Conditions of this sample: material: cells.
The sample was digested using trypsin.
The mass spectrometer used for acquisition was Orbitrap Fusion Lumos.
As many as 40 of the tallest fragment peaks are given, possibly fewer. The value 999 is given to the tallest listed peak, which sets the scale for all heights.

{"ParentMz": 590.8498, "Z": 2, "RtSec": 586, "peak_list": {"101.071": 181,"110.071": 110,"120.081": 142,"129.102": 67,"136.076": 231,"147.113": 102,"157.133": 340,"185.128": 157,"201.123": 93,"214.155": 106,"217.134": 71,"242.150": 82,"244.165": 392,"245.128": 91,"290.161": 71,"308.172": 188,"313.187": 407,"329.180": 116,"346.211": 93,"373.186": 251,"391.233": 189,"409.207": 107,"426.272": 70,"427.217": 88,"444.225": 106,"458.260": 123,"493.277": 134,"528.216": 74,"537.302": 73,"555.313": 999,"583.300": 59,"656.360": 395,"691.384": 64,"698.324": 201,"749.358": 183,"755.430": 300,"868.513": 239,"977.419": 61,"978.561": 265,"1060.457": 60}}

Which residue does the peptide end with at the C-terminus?
That is lysine (K).

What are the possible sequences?
AIQIVTPPVDK
Reliability: 99%

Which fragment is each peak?
101.071 Q immonium; 129.102 y1-H2O; 147.113 y1; 157.133 a2; 185.128 b2; 201.123 internal VT; 214.155 internal IQ-CO; 242.150 internal IQ; 313.187 b3; 409.207 internal PPVD; 426.272 b4; 458.260 y4; 537.302 y5-H2O; 555.313 y5; 656.360 y6; 755.430 y7; 868.513 y8; 978.561 y9-H2O

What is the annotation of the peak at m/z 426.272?
The peak at m/z 426.272 comes from b4, that is, the first 4 residues (AIQI), charge 1+.

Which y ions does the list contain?
y1, y4, y5, y6, y7 and y8.

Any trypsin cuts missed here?
No site was missed.

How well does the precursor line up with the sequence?
The calculated value is m/z 590.8504, and the resulting error is -1.1 ppm.